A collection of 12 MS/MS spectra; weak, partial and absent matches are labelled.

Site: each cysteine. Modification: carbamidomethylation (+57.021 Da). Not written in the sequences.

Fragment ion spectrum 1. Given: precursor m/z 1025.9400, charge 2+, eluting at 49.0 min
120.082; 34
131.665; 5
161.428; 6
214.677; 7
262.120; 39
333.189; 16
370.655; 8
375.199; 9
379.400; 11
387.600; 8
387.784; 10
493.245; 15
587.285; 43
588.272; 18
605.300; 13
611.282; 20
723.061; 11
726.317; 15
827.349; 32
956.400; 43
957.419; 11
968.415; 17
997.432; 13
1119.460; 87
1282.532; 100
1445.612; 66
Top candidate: ETFNLYYYETDYDTGR via the M+1 peak (90%)
Intensity explained: 80%
Peak identities: 1282.532 y10 | 1119.460 y9 | 1445.612 y11 | 587.285 b5-H2O | 956.400 y8 | 262.120 internal-FN | 120.082 immonium F | 827.349 y7 | 611.282 y5 | 588.272 b5-NH3 | 333.189 y3 | 726.317 y6 | 605.300 b5

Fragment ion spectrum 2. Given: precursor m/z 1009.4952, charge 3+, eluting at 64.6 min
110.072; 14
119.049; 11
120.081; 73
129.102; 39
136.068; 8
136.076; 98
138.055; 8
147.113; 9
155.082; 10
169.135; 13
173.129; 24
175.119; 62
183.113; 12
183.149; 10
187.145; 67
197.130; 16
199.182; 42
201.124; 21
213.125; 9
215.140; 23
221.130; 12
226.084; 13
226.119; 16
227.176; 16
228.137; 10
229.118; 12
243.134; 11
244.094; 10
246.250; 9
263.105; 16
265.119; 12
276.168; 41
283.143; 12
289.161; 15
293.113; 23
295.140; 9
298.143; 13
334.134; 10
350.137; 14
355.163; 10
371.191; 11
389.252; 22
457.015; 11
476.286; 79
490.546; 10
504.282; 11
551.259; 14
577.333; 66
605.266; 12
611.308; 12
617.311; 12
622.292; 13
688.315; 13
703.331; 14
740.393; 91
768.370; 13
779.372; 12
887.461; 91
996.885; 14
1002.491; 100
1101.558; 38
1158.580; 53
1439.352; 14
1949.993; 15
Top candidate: [Carbamyl]-TLSSSTQASIEIDSLYEGVDFYTSITR (90%)
Intensity explained: 67%
Peak identities: 1002.491 y8 | 136.076 immonium Y | 887.461 y7 | 740.393 y6 | 476.286 y4 | 120.081 immonium F | 187.145 internal-IT-CO | 577.333 y5 | 175.119 y1 | 1158.580 y10 | 276.168 y2 | 1101.558 y9 | 173.129 internal-LS-CO | 215.140 internal-IT | 293.113 internal-YE | 389.252 y3 | 201.124 internal-LS | 263.105 internal-DF | 197.130 internal-IT-H2O | 350.137 internal-YEG | 183.113 internal-LS-H2O | 265.119 internal-YT | 229.118 internal-ID | 243.134 internal-IE

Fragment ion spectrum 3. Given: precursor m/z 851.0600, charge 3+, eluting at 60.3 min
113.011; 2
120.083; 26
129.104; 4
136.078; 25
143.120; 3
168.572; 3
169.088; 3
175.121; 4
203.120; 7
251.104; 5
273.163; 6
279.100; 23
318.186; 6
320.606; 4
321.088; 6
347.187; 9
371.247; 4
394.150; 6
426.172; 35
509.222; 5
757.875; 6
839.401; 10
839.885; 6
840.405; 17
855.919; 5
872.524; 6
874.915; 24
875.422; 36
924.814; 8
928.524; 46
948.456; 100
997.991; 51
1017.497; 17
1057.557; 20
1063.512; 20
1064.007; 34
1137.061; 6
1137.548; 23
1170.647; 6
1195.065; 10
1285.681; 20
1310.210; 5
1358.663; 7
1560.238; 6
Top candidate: YDFMVFAYREPDYSYQMAVR (90%)
Intensity explained: 63%
Peak identities: 948.456 y15++ | 997.991 y16++ | 875.422 y14++ M+1 | 426.172 b3 | 1064.007 y17++ M+1 | 120.083 immonium F | 136.078 immonium Y | 874.915 y14++ | 279.100 b2 | 1063.512 y17++ | 1017.497 y8 | 839.401 y13++ | 394.150 internal-DFM | 318.186 internal-VFA | 757.875 y12++ | 251.104 a2 | 175.121 y1

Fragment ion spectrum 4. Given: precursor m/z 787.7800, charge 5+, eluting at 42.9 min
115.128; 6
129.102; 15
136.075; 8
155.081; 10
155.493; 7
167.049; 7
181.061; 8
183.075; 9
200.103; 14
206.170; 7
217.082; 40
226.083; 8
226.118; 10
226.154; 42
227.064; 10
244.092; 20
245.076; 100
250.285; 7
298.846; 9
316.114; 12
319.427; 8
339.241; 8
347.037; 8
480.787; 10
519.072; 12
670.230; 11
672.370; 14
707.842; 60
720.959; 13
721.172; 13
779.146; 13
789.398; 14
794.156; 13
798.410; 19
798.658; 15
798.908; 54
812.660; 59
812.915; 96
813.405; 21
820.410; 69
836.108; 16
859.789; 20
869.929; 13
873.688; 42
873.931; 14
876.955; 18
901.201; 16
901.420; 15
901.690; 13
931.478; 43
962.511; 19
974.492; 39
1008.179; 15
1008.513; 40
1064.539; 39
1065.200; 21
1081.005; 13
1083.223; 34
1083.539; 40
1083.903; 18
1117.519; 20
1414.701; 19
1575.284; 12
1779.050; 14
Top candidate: DEAQN[Deamidated]EGPATESEAPLKEDGLLPKPLSSGGEEEEKPR (55%) / DEAQ[Deamidated]NEGPATESEAPLKEDGLLPKPLSSGGEEEEKPR (20%) / DEAQNEGPATESEAPLKEDGLLPKPLSSGGEEEEKPR via the M+1 peak (10%)
Peak identities, assuming the first: 245.076 b2 | 820.410 y15++ | 707.842 y13++ | 931.478 y26+++ | 1008.513 y28+++ M+1 | 217.082 a2 | 974.492 y27+++ | 1083.223 y31+++ | 244.092 internal-GGE | 1117.519 y10 | 1414.701 y13 | 876.955 y16++ | 1008.179 y28+++ | 316.114 b3 | 670.230 b6-H2O | 226.118 internal-GPA | 227.064 b2-H2O | 226.083 internal-GGE-H2O | 339.241 internal-PLK

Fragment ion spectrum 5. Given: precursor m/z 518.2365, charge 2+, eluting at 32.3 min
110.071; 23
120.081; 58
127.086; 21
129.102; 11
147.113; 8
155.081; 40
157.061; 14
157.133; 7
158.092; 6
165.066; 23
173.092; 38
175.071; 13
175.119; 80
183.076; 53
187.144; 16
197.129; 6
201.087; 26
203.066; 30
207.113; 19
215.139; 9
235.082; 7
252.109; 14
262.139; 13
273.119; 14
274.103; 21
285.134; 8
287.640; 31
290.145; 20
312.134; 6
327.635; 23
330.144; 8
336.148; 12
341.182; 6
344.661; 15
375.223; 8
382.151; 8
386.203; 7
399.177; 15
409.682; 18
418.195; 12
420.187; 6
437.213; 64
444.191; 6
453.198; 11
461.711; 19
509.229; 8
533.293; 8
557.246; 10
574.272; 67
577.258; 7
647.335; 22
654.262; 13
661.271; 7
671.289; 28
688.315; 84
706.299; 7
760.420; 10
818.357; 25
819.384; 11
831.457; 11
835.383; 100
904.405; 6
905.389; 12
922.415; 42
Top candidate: [Acetyl]-ASFNHFDR (99%)
Intensity explained: 69%
Peak identities: 835.383 y6 | 688.315 y5 | 175.119 y1 | 574.272 y4 | 437.213 y3 | 120.081 immonium F | 183.076 b2-H2O | 922.415 y7 | 173.092 a2 | 287.640 y4++ | 671.289 y5-NH3 | 201.087 b2 | 818.357 y6-NH3 | 110.071 immonium H | 290.145 y2 | 461.711 y7++ | 409.682 y6-NH3++ | 344.661 y5++ | 399.177 internal-FNH | 273.119 y2-NH3 | 252.109 internal-NH | 336.148 y5-NH3++ | 905.389 y7-NH3 | 418.195 y6++ | 453.198 y7-NH3++ | 557.246 y4-NH3 | 285.134 internal-HF | 330.144 b3-H2O | 509.229 parent-H2O++ | 904.405 y7-H2O | 420.187 y3-NH3 | 158.092 y1-NH3 | 444.191 b4-H2O

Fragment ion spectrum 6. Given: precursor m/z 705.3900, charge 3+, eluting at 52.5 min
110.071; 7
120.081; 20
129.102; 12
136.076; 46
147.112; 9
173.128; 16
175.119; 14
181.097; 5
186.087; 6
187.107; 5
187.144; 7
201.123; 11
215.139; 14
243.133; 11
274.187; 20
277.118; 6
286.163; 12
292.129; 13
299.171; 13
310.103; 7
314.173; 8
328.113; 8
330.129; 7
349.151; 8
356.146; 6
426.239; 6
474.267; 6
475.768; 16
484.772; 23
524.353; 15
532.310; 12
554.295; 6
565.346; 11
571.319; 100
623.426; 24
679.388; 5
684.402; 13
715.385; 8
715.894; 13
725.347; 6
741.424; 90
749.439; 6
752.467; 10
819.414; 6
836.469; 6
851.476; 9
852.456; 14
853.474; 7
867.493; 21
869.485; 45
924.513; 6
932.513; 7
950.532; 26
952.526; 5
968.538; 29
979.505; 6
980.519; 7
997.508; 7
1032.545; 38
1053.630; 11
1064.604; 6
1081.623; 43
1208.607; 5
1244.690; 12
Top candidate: [Acetyl]-KAGLLVEDTLYQGLPAEVR (85%) / something unlisted (15%)
Intensity explained: 50%
Peak identities: 571.319 y5 | 741.424 y7 | 136.076 immonium Y | 869.485 y8 | 1032.545 y9 | 274.187 y2 | 215.139 internal-TL | 852.456 y8-NH3 | 175.119 y1 | 684.402 y6 | 292.129 internal-YQ | 299.171 b3 | 286.163 y5++ | 851.476 y8-H2O | 349.151 internal-YQG | 187.144 internal-TL-CO | 474.267 y4 | 554.295 y5-NH3 | 186.087 internal-QG | 1064.604 b10-H2O | 426.239 y8-H2O++

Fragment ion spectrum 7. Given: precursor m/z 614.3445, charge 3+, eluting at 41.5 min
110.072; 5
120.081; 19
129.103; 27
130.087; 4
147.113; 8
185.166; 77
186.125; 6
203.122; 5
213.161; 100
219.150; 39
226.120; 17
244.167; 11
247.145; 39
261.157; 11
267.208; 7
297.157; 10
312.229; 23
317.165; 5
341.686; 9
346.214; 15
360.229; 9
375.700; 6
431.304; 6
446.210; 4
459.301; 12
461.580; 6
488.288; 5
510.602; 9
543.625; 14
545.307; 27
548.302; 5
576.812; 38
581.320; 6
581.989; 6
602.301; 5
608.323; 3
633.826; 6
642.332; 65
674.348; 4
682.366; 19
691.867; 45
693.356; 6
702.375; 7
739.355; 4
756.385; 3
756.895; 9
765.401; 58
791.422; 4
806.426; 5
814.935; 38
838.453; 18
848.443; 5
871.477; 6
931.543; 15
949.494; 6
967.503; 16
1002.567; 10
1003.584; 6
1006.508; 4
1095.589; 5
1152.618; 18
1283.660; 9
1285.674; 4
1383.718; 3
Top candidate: VLVFVMGKEGVHGGGLNK (99%)
Intensity explained: 85%
Peak identities: 213.161 b2 | 185.166 a2 | 642.332 y13++ | 765.401 y15++ | 691.867 y14++ | 247.145 internal-VF | 219.150 internal-VF-CO | 814.935 y16++ | 576.812 y12++ | 545.307 y6 | 129.103 y1-H2O | 312.229 b3 | 120.081 immonium F | 682.366 y7 | 838.453 y9 | 1152.618 y12 | 967.503 y10 | 346.214 internal-VFV | 543.625 y16+++ | 459.301 b4 | 261.157 y2 | 510.602 y15+++ | 341.686 y7++ | 1283.660 y13 | 360.229 internal-LVF | 756.895 y15-NH3++ | 147.113 y1 | 186.125 internal-GK | 581.320 y17+++ | 431.304 a4 | 871.477 y17++ | 633.826 y13-NH3++ | 949.494 y10-H2O | 548.302 y11++ | 317.165 internal-MGK | 1095.589 y11 | 806.426 y16-NH3++ | 110.072 immonium H | 488.288 y5 | 446.210 internal-MGKE | 130.087 y1-NH3

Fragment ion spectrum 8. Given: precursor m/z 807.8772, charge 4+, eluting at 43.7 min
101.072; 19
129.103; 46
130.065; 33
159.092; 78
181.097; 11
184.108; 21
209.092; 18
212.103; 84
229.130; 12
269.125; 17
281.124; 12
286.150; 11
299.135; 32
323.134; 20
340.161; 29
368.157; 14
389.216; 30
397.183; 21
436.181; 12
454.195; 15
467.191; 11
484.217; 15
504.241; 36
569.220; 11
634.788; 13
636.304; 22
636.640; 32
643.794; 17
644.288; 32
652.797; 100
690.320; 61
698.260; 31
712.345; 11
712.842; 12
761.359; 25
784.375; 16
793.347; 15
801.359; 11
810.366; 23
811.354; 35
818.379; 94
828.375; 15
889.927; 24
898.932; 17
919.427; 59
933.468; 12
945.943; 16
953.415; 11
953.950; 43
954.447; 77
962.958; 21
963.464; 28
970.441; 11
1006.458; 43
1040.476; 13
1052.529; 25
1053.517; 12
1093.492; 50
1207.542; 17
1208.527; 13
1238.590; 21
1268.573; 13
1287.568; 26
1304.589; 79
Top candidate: QPTGSDELKIGEWSGPNQPNSSTGAWDNQK (90%)
Intensity explained: 82%
Peak identities: 652.797 y12++ | 818.379 y7 | 212.103 internal-PN | 1304.589 y12 | 159.092 immonium W | 954.447 b18-NH3++ | 690.320 y5 | 919.427 y8 | 1093.492 y10 | 129.103 y1-H2O | 1006.458 y9 | 953.950 b18-H2O++ | 504.241 y4 | 811.354 b8-NH3 | 299.135 internal-PNS | 644.288 y12-NH3++ | 698.260 b7-NH3 | 389.216 y3 | 340.161 internal-PNQ | 963.464 b18++ M+1 | 1287.568 y12-NH3 | 761.359 y6 | 1052.529 b10-NH3 | 889.927 b17-H2O++ | 810.366 b8-H2O | 184.108 internal-PN-CO | 962.958 b18++ | 1238.590 b12-NH3 | 397.183 internal-GPNQ | 101.072 a1 | 209.092 b2-NH3 | 1207.542 y11 | 898.932 b17++ | 643.794 y12-H2O++ | 269.125 internal-GPN | 784.375 b15-H2O++ | 454.195 b5-NH3 | 828.375 b8 | 281.124 internal-PNS-H2O | 712.842 b13-NH3++ | 569.220 b6-NH3 | 801.359 y7-NH3 | 712.345 b13-H2O++

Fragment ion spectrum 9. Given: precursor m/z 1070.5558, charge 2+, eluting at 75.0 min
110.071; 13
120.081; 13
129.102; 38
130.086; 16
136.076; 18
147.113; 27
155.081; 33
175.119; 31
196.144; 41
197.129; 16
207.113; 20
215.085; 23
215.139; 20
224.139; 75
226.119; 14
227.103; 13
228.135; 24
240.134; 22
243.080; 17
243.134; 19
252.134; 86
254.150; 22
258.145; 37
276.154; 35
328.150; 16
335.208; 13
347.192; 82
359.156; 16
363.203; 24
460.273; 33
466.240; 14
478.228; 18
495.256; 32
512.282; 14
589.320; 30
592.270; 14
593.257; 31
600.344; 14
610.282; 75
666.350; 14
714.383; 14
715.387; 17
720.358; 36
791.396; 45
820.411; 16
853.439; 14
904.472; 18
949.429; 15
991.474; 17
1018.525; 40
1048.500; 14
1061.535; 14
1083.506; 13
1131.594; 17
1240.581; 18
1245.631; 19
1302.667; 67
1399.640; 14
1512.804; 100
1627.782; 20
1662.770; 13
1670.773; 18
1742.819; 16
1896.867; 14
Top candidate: [Acetyl]-LNKDDPIGNINLAMEIAEK (98%)
Intensity explained: 57%
Peak identities: 1512.804 y14 | 252.134 b2-H2O | 347.192 y3 | 610.282 b5-H2O | 1302.667 y12 | 791.396 y7 | 1018.525 y9 | 129.102 y1-H2O | 258.145 y2-H2O | 720.358 y6 | 276.154 y2 | 460.273 y4 | 495.256 b4-H2O | 589.320 y5 | 147.113 y1 | 228.135 internal-NI | 215.139 internal-EI-CO | 1245.631 y11 | 243.134 internal-EI | 904.472 y8 | 991.474 b9-H2O | 1131.594 y10 | 820.411 b7-H2O | 130.086 y1-NH3 | 359.156 internal-KDD | 666.350 b12-H2O++ | 1061.535 parent-H2O++

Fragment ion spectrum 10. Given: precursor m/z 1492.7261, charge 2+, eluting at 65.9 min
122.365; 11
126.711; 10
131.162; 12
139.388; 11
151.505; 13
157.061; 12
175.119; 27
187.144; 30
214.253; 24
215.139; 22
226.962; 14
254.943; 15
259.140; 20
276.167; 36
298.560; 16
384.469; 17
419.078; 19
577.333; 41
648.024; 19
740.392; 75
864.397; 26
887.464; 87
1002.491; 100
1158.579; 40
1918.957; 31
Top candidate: TLSSSTQASIEIDSLYEGVDFYTSITR via the M+1 peak (90%)
Intensity explained: 66%
Peak identities: 1002.491 y8 | 887.464 y7 | 740.392 y6 | 577.333 y5 | 1158.579 y10 | 276.167 y2 | 187.144 a2 | 175.119 y1 | 215.139 b2 | 259.140 y2-NH3

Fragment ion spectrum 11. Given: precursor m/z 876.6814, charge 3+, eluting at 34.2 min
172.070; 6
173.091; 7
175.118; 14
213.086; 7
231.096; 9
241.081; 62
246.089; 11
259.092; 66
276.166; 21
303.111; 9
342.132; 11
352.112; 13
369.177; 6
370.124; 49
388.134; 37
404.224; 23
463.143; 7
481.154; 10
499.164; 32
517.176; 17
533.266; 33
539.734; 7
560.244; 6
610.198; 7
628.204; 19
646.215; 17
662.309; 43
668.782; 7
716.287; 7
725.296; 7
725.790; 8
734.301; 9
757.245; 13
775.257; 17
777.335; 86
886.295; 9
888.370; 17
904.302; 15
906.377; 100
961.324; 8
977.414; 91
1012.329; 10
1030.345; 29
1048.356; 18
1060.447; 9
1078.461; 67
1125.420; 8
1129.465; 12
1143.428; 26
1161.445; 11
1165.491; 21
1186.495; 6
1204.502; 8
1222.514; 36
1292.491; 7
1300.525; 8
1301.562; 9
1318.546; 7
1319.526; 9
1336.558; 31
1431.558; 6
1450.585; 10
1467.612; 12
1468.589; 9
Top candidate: EEEEEEEGSIMNGSTAEDEEQTR (99%)
Intensity explained: 87%
Peak identities: 906.377 y7 | 977.414 y8 | 777.335 y6 | 1078.461 y9 | 259.092 b2 | 241.081 b2-H2O | 370.124 b3-H2O | 662.309 y5 | 388.134 b3 | 1222.514 y11 | 533.266 y4 | 499.164 b4-H2O | 1336.558 y12 | 1030.345 b9-H2O | 1143.428 b10-H2O | 404.224 y3 | 1165.491 y10 | 276.166 y2 | 628.204 b5-H2O | 1048.356 b9 | 775.257 b6 | 646.215 b5 | 888.370 y7-H2O | 517.176 b4 | 904.302 b7 | 175.118 y1 | 757.245 b6-H2O | 246.089 internal-MN | 1161.445 b10 | 1319.526 y12-NH3 | 303.111 internal-MNG | 734.301 y13++ | 231.096 a2 | 1060.447 y9-H2O | 886.295 b7-H2O | 961.324 b8 | 1204.502 y11-H2O | 725.790 y13-NH3++ | 173.091 internal-TA | 725.296 y13-H2O++ | 539.734 y9++ | 668.782 y12++ | 1318.546 y12-H2O | 172.070 internal-NG

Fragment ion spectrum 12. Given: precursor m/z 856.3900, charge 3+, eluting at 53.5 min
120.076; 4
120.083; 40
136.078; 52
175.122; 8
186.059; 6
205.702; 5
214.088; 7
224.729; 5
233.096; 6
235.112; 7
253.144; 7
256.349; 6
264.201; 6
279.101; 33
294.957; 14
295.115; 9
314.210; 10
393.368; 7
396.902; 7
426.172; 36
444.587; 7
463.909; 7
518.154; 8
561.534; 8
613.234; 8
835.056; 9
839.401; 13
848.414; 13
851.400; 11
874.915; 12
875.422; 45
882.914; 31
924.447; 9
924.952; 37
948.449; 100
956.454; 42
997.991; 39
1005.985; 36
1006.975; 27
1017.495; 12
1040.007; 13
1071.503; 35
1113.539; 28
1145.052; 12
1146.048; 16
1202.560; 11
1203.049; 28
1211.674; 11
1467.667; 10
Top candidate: YDFM[Oxidation]VFAYREPDYSYQMAVR (90%)
Intensity explained: 47%
Peak identities: 948.449 y15++ | 136.078 immonium Y | 120.083 immonium F | 997.991 y16++ | 426.172 b3 | 1071.503 y17++ | 279.101 b2 | 839.401 y13++ | 874.915 y14++ | 1017.495 y8 | 1145.052 y18++ | 1202.560 y19++ | 835.056 parent-CH4SO+++ | 295.115 internal-FM[Oxidation] | 175.122 y1 | 235.112 internal-AY

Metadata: This sample is of Homo sapiens origin. The peptides result from digestion with trypsin. Ions fragmented via HCD.